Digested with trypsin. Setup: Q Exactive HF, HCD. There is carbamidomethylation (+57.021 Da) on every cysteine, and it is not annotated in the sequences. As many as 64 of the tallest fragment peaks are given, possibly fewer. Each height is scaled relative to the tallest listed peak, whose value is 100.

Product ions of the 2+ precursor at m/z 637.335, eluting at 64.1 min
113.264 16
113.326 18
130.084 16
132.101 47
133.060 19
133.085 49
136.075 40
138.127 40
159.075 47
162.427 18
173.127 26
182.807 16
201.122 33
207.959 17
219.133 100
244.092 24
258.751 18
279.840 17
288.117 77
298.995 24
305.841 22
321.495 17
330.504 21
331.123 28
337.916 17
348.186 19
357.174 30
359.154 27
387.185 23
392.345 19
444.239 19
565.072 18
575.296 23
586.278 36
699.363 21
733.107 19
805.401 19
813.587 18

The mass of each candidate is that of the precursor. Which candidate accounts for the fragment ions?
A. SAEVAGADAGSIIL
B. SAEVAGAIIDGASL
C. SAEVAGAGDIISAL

SAEVAGAIIDGASL, candidate B.

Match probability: 99%
Fragment ions: 132.101 y1; 219.133 y2; 575.296 y6; 159.075 b2; 288.117 b3; 387.185 b4; 586.278 b7; 699.363 b8; 201.122 y2-H2O; 244.092 int. DGA; 331.123 int. DGAS; 357.174 int. EVAG